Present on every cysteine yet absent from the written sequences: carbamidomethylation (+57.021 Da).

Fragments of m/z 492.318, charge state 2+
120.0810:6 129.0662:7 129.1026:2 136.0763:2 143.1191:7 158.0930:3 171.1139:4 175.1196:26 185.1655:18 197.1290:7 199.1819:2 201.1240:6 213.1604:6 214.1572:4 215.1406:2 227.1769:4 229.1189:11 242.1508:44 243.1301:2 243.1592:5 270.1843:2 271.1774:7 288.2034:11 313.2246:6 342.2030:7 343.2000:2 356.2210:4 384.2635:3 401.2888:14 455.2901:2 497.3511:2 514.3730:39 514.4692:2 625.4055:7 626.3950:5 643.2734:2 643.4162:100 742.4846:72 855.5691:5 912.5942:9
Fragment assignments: 129.07 -> b2; 143.12 -> GL-CO internal; 158.09 -> y1-NH3; 171.11 -> GL internal; 175.12 -> y1; 185.17 -> LV-CO internal; 199.18 -> LL-CO internal; 201.12 -> VE-CO internal; 213.16 -> LV internal; 214.16 -> a3; 227.18 -> LL internal; 229.12 -> VE internal; 242.15 -> b3; 270.18 -> GLV internal; 271.18 -> y2-NH3; 288.20 -> y2; 342.20 -> LVE internal; 356.22 -> ELL internal; 384.26 -> y3-NH3; 401.29 -> y3; 455.29 -> LVEL internal; 497.35 -> y4-NH3; 514.37 -> y4; 625.41 -> y5-H2O; 626.40 -> y5-NH3; 643.42 -> y5; 742.48 -> y6; 855.57 -> y7; 912.59 -> y8
Match: AGLVELLLR
Match probability: 0.99
Modified residues: none; Intensity explained: 92%; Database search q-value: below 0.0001; Protein: Beta-2-syntrophin (SNTB2, Q13425); Organism: Homo sapiens; Precursor neutral mass: 982.621 Da

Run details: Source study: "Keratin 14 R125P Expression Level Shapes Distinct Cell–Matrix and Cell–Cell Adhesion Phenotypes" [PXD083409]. The sample derives from Homo sapiens. Conditions of this sample: material: integrin adhesion complexes from keratinocytes; time: 72 h culture; extract: DTBP-crosslinked integrin adhesion complex isolation, in-gel trypsin digestion. The sample was digested using trypsin. MS instrument: Q Exactive HF.